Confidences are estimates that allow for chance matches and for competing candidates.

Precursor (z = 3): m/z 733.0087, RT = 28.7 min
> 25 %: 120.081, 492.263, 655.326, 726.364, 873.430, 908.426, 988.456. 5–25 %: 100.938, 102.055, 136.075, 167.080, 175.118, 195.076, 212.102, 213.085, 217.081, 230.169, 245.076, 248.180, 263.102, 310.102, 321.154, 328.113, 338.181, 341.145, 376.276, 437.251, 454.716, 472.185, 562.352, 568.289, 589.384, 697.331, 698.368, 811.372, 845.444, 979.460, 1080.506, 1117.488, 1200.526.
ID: (tmt)-FDYAFDETAPNEMVYR (confidence 0.99)
Modifications: a TMT 6/10/11-plex tag on the N-terminus; Monoisotopic mass: 2196.0037 Da; Error: +0.3 ppm; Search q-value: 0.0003; From protein: Kinesin-like protein KIF2A (KIF2A, Q5ZKV8); Protein positions: 276-291; Protein's organism: Gallus gallus; Precursor neutral mass: 2196.004 Da
Fragment annotation: [(908.43, "y7"), (726.36, "b4"), (120.08, "F immonium"), (988.46, "b6"), (655.33, "b3"), (492.26, "b2"), (873.43, "b5"), (811.37, "y6"), (263.10, "FD internal"), (230.17, "cleaved tag"), (175.12, "y1"), (136.08, "Y immonium"), (341.15, "PNE internal"), (245.08, "DE internal"), (979.46, "y8"), (697.33, "y5"), (472.19, "PNEM internal"), (212.10, "PN internal"), (568.29, "y4"), (102.06, "E immonium"), (698.37, "a4"), (1080.51, "y9"), (454.72, "y7^2+"), (338.18, "y2"), (437.25, "y3"), (217.08, "DE-CO internal"), (1200.53, "b8-H2O"), (321.15, "y2-NH3")]

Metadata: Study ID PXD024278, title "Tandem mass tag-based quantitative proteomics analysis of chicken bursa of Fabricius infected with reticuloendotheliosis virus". Sample from Gallus gallus. The sample: strain: specific-pathogen-free chicken; material: bursa of Fabricius; fraction: 5. Protein cleavage by trypsin. The instrument was Q Exactive Plus, and the fragmentation method was HCD.